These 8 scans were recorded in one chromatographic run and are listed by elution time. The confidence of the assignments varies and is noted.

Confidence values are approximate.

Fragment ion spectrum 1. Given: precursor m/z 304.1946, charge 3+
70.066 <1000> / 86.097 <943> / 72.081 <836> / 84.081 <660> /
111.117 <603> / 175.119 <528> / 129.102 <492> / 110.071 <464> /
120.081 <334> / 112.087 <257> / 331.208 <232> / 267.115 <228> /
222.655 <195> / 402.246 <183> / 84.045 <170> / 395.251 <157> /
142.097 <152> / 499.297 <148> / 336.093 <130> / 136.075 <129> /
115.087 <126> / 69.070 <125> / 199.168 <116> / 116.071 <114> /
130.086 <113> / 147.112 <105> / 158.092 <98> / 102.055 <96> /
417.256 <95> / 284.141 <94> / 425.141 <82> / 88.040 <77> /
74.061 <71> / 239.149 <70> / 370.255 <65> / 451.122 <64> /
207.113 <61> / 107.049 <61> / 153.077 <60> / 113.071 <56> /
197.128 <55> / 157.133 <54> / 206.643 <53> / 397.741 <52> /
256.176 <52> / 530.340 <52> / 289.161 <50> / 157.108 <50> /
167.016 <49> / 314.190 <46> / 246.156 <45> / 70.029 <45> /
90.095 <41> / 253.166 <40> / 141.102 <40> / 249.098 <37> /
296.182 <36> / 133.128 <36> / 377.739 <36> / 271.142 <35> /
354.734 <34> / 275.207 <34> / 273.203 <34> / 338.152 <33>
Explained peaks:
imm. P: 70.066
imm. V: 72.081
imm. R-NH3: 112.087
b2-NH3^2: 120.081
y1-H2O: 157.108
y1-NH3: 158.092
y1: 175.119
b3^2: 206.643
b2-NH3: 239.149
b2: 256.176
y3: 331.208
b3-NH3: 395.251
y7-NH3^2: 397.741
y4: 402.246
y5: 499.297
Sequence: VRRPAGVR (confidence 0.99)
Precursor mass error: -0.1 ppm | Explained intensity: 38% | Order not shown by the fragments: V1-R2, G6-V7

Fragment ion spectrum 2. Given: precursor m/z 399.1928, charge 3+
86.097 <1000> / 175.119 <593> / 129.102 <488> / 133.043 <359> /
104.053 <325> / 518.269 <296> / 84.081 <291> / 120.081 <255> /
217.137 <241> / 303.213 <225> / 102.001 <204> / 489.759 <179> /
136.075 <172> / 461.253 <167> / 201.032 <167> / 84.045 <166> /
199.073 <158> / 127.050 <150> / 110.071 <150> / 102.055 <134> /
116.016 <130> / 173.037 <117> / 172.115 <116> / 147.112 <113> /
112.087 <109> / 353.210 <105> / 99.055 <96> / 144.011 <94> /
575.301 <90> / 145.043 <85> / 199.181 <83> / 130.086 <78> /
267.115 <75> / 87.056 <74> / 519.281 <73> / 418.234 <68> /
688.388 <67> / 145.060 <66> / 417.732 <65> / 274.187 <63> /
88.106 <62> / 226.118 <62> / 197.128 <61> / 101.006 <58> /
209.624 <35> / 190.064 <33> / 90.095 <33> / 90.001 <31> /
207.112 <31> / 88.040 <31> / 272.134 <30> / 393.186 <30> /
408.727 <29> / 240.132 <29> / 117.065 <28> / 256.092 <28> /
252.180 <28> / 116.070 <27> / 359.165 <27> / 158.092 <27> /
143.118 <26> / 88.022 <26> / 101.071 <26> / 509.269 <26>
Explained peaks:
imm. E-H2O: 84.045
imm. L/I: 86.097
imm. N: 87.056
imm. E: 102.055
imm. R-NH3: 112.087
imm. F: 120.081
a1: 133.043
y1-NH3: 158.092
y1: 175.119
a2: 190.064
y5^2: 353.210
prec-H2O^3: 393.186
y6-H2O^2: 408.727
y6^2: 417.732
y6^2 isotope: 418.234
y7^2: 461.253
y8^2: 489.759
y9-H2O^2: 509.269
y9^2: 518.269
y4-NH3: 575.301
y5-NH3: 688.388
Sequence: C(cam)GGSELNFRR (confidence 0.99)
Precursor mass error: +0.2 ppm | Explained intensity: 47% | Order not shown by the fragments: L6-R9

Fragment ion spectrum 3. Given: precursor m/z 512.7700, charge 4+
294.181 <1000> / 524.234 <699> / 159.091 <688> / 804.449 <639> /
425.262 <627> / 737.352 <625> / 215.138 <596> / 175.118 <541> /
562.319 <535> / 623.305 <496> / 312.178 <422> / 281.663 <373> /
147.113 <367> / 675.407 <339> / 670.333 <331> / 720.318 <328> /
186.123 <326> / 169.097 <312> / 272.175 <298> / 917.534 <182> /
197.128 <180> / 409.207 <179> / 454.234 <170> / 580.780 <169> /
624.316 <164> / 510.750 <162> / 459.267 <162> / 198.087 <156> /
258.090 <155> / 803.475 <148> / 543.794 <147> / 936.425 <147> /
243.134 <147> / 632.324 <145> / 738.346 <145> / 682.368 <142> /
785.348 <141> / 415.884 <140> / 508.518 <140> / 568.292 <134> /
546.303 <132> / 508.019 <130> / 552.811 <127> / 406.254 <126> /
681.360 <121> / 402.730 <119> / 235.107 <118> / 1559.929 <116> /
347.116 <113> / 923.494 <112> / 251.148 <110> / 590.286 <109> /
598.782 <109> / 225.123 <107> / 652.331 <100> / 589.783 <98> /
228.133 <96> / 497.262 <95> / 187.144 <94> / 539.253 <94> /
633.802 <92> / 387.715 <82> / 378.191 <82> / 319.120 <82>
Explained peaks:
imm. W: 159.091
y1: 175.118
b2-H2O: 198.087
y4^2: 281.663
y2: 312.178
y6^2: 402.730
y3: 425.262
y10^3: 454.234
y7^2: 459.267
prec-H2O^4: 508.019
y8-NH3^2: 543.794
y4: 562.319
y9^2: 632.324
b6-NH3: 670.333
y5: 675.407
y6: 804.449
y7: 917.534
Sequence: QSIKETPC(cam)WIEIHLHR as its M+1 isotope (confidence 0.90)
Explained intensity: 37% | Order not shown by the fragments: Q1-T6, C8-W9

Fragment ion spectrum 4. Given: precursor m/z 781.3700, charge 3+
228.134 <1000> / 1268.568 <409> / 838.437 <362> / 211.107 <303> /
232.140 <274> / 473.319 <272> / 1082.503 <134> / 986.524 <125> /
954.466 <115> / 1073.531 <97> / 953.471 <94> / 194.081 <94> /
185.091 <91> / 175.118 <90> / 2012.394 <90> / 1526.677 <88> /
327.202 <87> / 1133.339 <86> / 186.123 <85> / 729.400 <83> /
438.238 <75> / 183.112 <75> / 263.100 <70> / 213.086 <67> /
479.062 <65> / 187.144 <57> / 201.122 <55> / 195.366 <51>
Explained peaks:
y1: 175.118
KG internal: 186.123
b2-NH3: 211.107
b2: 228.134
y2: 232.140
FD internal: 263.100
LNV internal: 327.202
b4-NH3: 438.238
y4: 473.319
y7: 838.437
y8: 953.471
b9: 1073.531
y9: 1082.503
y11: 1268.568
Sequence: VQLNVFDEQGEEDSYDLKGR as its M+1 isotope (confidence 0.90)
Explained intensity: 75% | Order not shown by the fragments: V1-Q2, L3-Q9, G10-E11, S14-D16, L17-K18

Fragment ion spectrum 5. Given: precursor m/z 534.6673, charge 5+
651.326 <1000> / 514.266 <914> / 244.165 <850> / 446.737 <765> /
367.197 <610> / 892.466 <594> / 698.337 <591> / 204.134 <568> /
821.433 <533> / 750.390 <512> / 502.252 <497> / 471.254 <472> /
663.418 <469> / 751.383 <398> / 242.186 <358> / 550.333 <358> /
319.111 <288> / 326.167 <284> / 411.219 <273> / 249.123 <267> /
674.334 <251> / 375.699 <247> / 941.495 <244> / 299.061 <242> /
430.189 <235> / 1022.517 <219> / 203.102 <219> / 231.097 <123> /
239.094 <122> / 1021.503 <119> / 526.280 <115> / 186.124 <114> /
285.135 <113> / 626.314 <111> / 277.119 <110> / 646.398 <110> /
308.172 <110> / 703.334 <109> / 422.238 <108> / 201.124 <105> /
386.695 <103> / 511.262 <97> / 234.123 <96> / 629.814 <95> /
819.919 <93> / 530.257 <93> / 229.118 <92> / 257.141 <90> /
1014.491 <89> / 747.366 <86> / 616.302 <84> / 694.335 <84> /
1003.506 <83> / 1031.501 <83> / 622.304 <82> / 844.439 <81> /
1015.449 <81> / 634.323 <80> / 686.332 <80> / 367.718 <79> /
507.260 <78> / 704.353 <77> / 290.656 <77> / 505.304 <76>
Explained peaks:
y2-H2O: 186.124
VE-CO internal: 201.124
TE-CO internal: 203.102
y2: 204.134
VE internal: 229.118
TE internal: 231.097
b2: 242.186
y4-NH3^2: 249.123
HF-CO internal: 257.141
FE internal: 277.119
HF internal: 285.135
AVH internal: 308.172
y5^2: 326.167
y3: 367.197
y6^2: 375.699
b7^2: 386.695
y7^2: 411.219
y8^2: 446.737
KVEN internal: 471.254
y9-H2O^2: 502.252
y9^2: 511.262
y4: 514.266
b6-NH3: 626.314
b11^2: 629.814
y5: 651.326
b12^2: 694.335
y13-NH3^2: 747.366
y6: 750.390
b13^2: 751.383
y14^2: 819.919
y7: 821.433
y8: 892.466
y9-H2O: 1003.506
y9: 1021.503
b9: 1031.501
Sequence: LKTEGNEQMKVENFEAAVHFYGK (confidence 0.99)
Precursor mass error: +1.7 ppm | Explained intensity: 65% | Order not shown by the fragments: L1-K2, T3-E7, Q8-M9, K10-V11, G22-K23

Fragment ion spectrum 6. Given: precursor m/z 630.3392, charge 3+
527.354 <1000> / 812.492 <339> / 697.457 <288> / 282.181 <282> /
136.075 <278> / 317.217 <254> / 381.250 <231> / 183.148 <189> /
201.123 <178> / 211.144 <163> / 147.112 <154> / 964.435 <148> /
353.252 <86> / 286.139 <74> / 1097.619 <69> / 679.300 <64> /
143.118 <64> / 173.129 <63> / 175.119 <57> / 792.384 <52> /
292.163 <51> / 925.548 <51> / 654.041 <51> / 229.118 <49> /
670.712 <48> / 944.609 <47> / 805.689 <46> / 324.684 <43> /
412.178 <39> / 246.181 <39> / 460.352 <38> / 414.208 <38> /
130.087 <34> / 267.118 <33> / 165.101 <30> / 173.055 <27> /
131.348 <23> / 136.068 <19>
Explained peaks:
y1-NH3: 130.087
imm. Y: 136.075
y1: 147.112
N(deam)G internal: 173.055
SL-CO internal: 173.129
IP-CO internal: 183.148
SL internal: 201.123
IP internal: 211.144
DL internal: 229.118
y2: 246.181
PIA internal: 282.181
LGD internal: 286.139
b2: 292.163
y3: 317.217
GIPI internal: 381.250
y5: 527.354
b6: 679.300
y7: 697.457
b7: 792.384
y8: 812.492
b9: 964.435
y11: 1097.619
Sequence: YKN(deam)GQSLGDLDGIPIAVK (confidence 0.85); alternatively YKNGQ(deam)SLGDLDGIPIAVK (confidence 0.15)
These differ only in where the modification sits.
Precursor mass error: +0.8 ppm | Explained intensity: 85% | Order not shown by the fragments: Y1-K2, N3-S6, G8-D9, G12-I13, P14-I15

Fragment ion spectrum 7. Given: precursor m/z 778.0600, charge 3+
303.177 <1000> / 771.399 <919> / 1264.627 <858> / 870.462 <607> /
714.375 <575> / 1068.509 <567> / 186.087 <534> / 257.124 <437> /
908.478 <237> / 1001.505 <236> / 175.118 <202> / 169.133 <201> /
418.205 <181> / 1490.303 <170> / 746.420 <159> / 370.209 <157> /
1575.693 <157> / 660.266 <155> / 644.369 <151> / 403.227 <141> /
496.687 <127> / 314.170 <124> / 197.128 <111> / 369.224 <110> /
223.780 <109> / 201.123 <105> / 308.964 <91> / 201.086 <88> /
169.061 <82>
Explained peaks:
b2-NH3: 169.061
PV-CO internal: 169.133
y1: 175.118
b2: 186.087
PV internal: 197.128
EA internal: 201.086
b3: 257.124
y2: 303.177
y5-NH3^2: 314.170
b4: 370.209
y3: 418.205
y5: 644.369
y7: 908.478
y8: 1068.509
y10: 1264.627
Sequence: GQALEALGQ(deam)AQPVC(cam)YTLLDQR (confidence 0.45); alternatively GQALEALGQAQ(deam)PVC(cam)YTLLDQR (confidence 0.35); alternatively GQALEALGQAQPVC(cam)YTLLDQR as its M+1 isotope (confidence 0.20)

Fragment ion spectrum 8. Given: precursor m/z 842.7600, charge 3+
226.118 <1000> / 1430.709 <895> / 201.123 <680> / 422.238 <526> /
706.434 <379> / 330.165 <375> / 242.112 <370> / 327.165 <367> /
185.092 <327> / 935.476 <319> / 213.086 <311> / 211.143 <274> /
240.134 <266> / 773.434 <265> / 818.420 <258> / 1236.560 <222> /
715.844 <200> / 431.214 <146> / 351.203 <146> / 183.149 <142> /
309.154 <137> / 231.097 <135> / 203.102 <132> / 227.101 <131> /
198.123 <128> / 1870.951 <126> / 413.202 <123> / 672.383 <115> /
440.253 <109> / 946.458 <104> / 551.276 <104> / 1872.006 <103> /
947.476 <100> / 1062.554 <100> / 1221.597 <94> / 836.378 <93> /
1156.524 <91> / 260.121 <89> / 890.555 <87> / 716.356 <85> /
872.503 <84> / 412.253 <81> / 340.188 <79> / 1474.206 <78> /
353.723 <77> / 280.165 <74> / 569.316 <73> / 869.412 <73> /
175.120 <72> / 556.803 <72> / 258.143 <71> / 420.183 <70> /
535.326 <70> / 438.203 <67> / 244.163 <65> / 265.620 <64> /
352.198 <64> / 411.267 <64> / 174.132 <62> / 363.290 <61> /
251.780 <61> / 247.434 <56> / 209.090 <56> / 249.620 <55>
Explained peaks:
b2: 201.123
PAA internal: 240.134
y2-NH3: 258.143
TPQ-H2O internal: 309.154
TPQ internal: 327.165
b3: 330.165
THL internal: 352.198
b4-H2O: 413.202
y3: 422.238
b4: 431.214
PAASL internal: 440.253
y4: 535.326
y5: 672.383
y6: 773.434
y7: 872.503
y17^2: 935.476
y12: 1430.709
Sequence: SLETPQPAASLPDNTMVTHLFQK as its M+1 isotope (confidence 0.90)
Explained intensity: 41% | Order not shown by the fragments: S1-L2, P5-Q6, P7-L11, P12-M16, F21-K23

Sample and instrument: Material from Homo sapiens was analysed. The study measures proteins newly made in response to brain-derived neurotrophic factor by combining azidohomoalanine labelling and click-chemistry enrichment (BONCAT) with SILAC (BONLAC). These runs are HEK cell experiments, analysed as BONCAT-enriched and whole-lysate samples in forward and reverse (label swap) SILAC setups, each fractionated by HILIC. Sample details: material: cultured cells; fraction: HILIC fraction 12. Proteolytic enzyme: trypsin. These are HCD spectra.